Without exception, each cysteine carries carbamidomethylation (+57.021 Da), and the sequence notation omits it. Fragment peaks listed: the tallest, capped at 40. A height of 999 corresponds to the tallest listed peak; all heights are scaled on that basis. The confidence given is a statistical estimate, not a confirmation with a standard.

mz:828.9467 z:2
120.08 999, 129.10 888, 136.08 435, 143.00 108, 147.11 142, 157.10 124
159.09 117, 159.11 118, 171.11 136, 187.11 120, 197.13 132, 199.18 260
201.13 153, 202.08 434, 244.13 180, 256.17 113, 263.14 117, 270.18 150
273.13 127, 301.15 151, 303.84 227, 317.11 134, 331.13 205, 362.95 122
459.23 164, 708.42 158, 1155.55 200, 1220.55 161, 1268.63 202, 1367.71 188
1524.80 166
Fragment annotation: none made
Match: unidentified
Observed mass: 1655.879 Da

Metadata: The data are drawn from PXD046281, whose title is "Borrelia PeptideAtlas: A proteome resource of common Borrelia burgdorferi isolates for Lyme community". Organism of origin: Borreliella burgdorferi. Conditions of this sample: strain: B31; time: stationary phase; method: Q Exactive.